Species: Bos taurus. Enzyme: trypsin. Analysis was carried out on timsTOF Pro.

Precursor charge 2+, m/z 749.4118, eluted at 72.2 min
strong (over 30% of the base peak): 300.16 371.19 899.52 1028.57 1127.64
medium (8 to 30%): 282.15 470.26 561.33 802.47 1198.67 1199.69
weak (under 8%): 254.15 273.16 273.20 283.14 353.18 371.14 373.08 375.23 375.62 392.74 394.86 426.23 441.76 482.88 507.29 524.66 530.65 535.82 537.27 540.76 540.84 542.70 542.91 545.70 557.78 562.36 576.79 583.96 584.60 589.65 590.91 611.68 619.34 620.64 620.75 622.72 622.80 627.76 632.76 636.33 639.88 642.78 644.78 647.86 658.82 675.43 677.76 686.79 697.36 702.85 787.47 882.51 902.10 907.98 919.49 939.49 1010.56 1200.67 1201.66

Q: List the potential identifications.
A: [Acetyl]-ASVAVEPQLSVVTR 99%

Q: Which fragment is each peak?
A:
y3 +VTR 375.23
y5 +SV 561.33
y7 +QL 802.47
y8 +P 899.52
y9 +E 1028.57
y10 +V 1127.64
y11 +A 1198.67
b3 +[Acetyl]-ASV 300.16
b4 +A 371.19
b5 +V 470.26
y7-H2O²⁺ 392.74
y8-NH3 882.51
y8-NH3²⁺ 441.76
y9-H2O 1010.56
b3-H2O 282.15
b4-H2O 353.18
b9-H2O 919.49
internal PQLS 426.23

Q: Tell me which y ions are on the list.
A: y3, y5, y7, y8, y9, y10 and y11.

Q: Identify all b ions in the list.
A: b3, b4 and b5.

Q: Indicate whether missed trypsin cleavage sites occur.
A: Zero missed sites.

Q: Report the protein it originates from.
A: Perilipin-2 (PLIN2, Q9TUM6), residues 2 to 15 (shared; other genes: 3).